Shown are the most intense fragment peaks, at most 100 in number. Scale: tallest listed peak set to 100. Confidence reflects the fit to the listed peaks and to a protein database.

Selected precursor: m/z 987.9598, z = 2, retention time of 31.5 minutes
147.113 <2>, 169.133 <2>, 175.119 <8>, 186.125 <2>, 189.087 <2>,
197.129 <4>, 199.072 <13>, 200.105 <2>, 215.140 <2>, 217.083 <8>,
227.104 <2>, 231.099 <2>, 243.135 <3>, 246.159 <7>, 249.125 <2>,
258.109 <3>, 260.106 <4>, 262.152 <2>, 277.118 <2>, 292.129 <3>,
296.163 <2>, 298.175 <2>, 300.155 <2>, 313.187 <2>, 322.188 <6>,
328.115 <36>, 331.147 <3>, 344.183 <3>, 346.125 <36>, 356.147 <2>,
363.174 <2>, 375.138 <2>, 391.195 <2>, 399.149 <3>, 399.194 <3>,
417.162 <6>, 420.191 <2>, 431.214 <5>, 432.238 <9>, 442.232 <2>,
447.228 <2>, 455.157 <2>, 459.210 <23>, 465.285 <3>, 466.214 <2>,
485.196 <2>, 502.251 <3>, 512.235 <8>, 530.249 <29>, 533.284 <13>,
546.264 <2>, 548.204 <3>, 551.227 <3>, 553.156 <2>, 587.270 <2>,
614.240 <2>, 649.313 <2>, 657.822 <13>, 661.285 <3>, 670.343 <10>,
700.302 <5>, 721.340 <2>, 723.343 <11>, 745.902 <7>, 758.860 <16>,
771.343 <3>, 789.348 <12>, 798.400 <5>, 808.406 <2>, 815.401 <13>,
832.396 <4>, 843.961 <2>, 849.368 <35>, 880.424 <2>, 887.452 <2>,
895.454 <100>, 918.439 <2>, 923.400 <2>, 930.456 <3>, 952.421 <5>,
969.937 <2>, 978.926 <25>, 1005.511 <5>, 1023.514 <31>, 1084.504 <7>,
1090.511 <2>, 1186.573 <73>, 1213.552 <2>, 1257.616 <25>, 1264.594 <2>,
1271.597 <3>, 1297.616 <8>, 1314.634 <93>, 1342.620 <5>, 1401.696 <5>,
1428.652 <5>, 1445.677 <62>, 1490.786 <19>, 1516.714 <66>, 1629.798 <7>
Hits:
#1 DTEIAMGAYQPQHTWAR (firm, 99%)
Chemical formula: C86H127N25O27S
Explained intensity: 78%
Annotation:
175.119 y1
189.087 a2
199.072 b2-H2O
215.140 internal-EI-CO
217.083 b2
231.099 internal-TE
243.135 internal-EI
246.159 y2
260.106 internal-AMG
292.129 internal-YQ
328.115 b3-H2O
331.147 internal-AMGA
344.183 internal-TEI
346.125 b3
420.191 internal-GAYQ
431.214 a4
432.238 y3
459.210 b4
502.251 a5
512.235 b5-H2O
530.249 b5
533.284 y4
649.313 y11-NH3^2+
657.822 y11^2+
661.285 b6
670.343 y5
700.302 b7-H2O
721.340 internal-PQHTWA
723.343 y12^2+
758.860 y13^2+
771.343 b8-H2O
789.348 b8
798.400 y6
815.401 y14^2+
895.454 y7
930.456 y16^2+
1005.511 y8-H2O
1023.514 y8
1186.573 y9
1257.616 y10
1297.616 y11-NH3
1314.634 y11
1428.652 y12-NH3
1445.677 y12
1516.714 y13
1629.798 y14

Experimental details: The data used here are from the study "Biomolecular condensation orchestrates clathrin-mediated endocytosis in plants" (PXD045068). The origin of the sample is Arabidopsis thaliana. Conditions of this sample: strain: PSB-D; material: cell suspension culture. Proteolysis was carried out with trypsin. Run on Q Exactive.